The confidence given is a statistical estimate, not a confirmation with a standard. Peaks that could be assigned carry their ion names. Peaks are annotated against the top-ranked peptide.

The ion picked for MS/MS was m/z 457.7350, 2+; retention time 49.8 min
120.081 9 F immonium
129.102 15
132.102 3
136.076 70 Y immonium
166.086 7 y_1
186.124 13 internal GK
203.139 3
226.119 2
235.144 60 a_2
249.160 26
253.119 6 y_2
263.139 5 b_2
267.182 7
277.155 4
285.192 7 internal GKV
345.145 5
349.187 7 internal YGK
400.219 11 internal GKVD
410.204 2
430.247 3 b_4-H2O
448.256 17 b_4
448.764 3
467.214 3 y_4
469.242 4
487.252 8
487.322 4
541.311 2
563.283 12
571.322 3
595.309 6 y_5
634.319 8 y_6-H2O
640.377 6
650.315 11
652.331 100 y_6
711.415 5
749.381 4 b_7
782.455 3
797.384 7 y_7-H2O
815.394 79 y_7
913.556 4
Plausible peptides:
1. VYGKVDSF (confidence 0.99)
Molecular formula: C43H63N9O13; Theoretical neutral mass: 913.4545 Da; Precursor error: +1.0 ppm; Explained intensity: 76%; Bond coverage: 6 of 7; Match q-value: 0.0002; Species: Homo sapiens; Neutral mass: 913.455 Da; Residues the ladder does not order: V5-D6

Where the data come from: This sample is of Homo sapiens origin. Experimental condition: material: primary tumor tissue (large intestine); clinical group: colorectal adenocarcinoma; extract: HLA class I peptides (W6/32 immunoprecipitation). Note that the peptides were measured with no protease digestion. Analysis was carried out on Orbitrap Ascend.